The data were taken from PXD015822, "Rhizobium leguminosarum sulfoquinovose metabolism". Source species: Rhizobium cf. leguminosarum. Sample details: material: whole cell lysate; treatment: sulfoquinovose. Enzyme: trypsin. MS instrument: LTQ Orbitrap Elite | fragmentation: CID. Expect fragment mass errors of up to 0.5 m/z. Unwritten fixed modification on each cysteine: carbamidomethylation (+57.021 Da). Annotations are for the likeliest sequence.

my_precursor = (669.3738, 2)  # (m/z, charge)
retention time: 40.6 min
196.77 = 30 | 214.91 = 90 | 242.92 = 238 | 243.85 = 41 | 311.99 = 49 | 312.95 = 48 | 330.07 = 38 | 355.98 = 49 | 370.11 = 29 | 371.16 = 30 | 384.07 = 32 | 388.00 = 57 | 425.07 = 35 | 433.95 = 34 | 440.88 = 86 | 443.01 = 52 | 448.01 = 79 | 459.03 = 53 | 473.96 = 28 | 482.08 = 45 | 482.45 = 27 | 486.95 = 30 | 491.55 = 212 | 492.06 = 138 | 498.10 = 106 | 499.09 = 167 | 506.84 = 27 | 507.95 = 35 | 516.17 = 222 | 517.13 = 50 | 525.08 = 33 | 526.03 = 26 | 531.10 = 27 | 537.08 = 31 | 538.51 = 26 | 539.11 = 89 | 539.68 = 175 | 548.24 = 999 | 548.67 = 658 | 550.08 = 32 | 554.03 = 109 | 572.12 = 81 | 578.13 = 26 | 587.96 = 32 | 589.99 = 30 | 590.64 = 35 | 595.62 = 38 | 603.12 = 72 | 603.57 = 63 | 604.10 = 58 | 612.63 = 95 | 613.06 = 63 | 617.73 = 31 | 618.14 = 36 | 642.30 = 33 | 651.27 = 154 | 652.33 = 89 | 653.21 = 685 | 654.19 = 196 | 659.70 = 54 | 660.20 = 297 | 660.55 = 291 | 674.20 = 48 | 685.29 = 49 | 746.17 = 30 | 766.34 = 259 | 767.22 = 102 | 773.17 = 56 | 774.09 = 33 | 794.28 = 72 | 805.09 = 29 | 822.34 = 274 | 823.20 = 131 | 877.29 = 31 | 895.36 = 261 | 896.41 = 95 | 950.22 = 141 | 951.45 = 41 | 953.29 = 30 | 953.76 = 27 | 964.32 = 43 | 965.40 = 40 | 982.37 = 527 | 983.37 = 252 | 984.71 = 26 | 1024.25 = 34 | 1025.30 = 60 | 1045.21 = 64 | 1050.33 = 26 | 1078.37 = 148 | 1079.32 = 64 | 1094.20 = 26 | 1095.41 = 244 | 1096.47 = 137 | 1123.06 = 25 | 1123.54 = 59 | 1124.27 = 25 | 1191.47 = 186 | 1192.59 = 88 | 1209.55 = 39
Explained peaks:
214.91	a2
242.92	b2
355.98	b3
370.11	y3-H2O
371.16	y3-NH3
425.07	b4-H2O
443.01	b4
491.55	y8++
498.10	y4-H2O
499.09	y4-NH3
516.17	y4
517.13	y4 M+1
548.24	y9++
554.03	b5-H2O
572.12	b5
612.63	y10++
653.21	y5
654.19	y5 M+1
660.20	precursor-H2O++
685.29	b6
766.34	y6
767.22	y6 M+1
794.28	a7
822.34	b7
823.20	b7 M+1
877.29	y7-H2O
895.36	y7
896.41	y7 M+1
950.22	b8
964.32	y8-H2O
982.37	y8
983.37	y8 M+1
1078.37	b9
1079.32	b9 M+1
1095.41	y9
1096.47	y9 M+1
1191.47	b10
1192.59	b10 M+1
Match: LEISELHQQLK (almost certain, 99%)
Molecular formula: C59H100N16O19; Mass error: -1.5 ppm; Matched intensity: 64%; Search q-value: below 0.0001; Measured neutral mass: 1336.733 Da